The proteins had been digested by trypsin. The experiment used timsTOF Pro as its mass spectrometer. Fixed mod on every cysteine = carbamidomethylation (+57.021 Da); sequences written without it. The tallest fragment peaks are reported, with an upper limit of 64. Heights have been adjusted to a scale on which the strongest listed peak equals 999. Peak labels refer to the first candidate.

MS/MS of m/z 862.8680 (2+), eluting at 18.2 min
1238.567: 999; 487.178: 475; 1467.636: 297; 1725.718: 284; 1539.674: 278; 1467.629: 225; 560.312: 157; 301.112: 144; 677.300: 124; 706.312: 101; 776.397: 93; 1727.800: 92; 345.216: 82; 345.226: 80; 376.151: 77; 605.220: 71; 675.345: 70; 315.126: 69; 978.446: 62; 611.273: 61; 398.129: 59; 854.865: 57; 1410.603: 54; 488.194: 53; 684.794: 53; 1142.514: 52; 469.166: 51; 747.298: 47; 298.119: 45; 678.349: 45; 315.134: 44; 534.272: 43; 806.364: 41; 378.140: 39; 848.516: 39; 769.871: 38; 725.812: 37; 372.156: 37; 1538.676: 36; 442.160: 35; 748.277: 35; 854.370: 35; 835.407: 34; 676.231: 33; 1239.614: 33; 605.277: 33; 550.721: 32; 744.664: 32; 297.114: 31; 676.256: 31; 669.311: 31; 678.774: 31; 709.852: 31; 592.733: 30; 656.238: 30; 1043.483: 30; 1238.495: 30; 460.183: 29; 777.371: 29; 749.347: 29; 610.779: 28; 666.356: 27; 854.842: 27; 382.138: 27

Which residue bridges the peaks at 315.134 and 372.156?
The residue mass of glycine (G) is 57.021, which matches the gap of 57.022.

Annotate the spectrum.
345.226 is y3+ +AVR, 560.312 is y5+ +SQ, 675.345 is y6+ +D, 776.397 is y7+ +T, 978.446 is y9+ +DS, 1238.567 is y11+ +PY, 677.300 is y12++ +D, 1410.603 is y13+ +G, 1467.636 is y14+ +G, 1538.676 is y15+ +A, 315.134 is b4+, 372.156 is b5+ +G, 487.178 is b6+ +D, 747.298 is b8+ +PY, 610.779 is y11-H2O++, 611.273 is y11-NH3++, 725.812 is y14-NH3++, 297.114 is b4-H2O+, 469.166 is b6-H2O+, 854.370 is prec-NH3++, 376.151 is internal-DPY, 854.865 is prec-NH3++ isotope

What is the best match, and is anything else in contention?
DAAGGDPYDSTDSQAVR
Estimated confidence: 0.99

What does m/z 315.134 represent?
m/z 315.134 = b4+; the first 4 residues (DAAG), charge 1+.

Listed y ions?
y3, y5, y6, y7, y9, y11, y12, y13, y14 and y15.